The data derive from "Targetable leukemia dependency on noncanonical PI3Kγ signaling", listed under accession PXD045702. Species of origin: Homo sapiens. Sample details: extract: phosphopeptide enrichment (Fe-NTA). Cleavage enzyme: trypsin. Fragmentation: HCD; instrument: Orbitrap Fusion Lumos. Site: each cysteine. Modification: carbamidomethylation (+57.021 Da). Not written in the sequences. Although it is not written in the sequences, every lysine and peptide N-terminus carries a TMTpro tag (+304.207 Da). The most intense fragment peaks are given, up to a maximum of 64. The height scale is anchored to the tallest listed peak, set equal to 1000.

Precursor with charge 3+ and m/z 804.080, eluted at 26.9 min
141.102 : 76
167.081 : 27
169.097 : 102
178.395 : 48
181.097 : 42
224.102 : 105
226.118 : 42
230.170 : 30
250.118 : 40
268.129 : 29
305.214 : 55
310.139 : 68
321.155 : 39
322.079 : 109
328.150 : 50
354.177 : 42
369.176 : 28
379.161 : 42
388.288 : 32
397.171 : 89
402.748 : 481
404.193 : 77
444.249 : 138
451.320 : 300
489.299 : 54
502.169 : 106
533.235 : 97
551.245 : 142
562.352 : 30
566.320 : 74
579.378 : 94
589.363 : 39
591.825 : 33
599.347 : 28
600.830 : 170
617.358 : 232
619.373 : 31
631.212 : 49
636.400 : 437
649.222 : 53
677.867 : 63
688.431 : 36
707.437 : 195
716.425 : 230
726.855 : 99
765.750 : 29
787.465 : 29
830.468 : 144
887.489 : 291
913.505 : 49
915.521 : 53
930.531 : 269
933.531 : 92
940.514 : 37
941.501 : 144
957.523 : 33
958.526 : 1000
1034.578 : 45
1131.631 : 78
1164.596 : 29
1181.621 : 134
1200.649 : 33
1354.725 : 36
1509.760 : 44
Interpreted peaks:
b7 958.526
y5 2+ 402.748
y3 636.400
y1 451.320
b6 887.489
a7 930.531
b3 617.358
b4 716.425
y4 707.437
y9-H3PO4 2+ 600.830
b5 830.468
b7-NH3 941.501
b10-H3PO4 1181.621
int PGS[Phospho] 322.079
int AP 169.097
y11 2+ 726.855
y2 579.378
y6 933.531
y8 1131.631
int AP-CO 141.102
y8 2+ 566.320
int PTE-H2O 310.139
y11-H3PO4 2+ 677.867
cleaved tag 305.214
b2 489.299
int PGS[Phospho]PTE 649.222
y6-H2O 915.521
int PTE 328.150
y7 1034.578
int PAGQ 354.177
int GAP 226.118
a3 589.363
b7-H2O 940.514
a4 688.431
y11-H3PO4 1354.725
y9-H3PO4 1200.649
y3-NH3 619.373
y2-NH3 562.352
y5-NH3 787.465
b3-H2O 599.347
Peptide: PSQVNGAPGS[Phospho]PTEPAGQK (secure)
Mods: phosphorylation on S10
Elemental formula: C88[13C]14H167N24[15N]4O36P
Theoretical neutral mass: 2409.2186 Da
Bonds covered: 14 of 17
Protein: Myb-binding protein 1A (MYBBP1A, Q9BQG0)
Position in protein: 1258-1275
Protein's organism: Homo sapiens
Precursor neutral mass: 2409.218 Da
Residues whose order the peaks leave open: P1-S2, P8-S10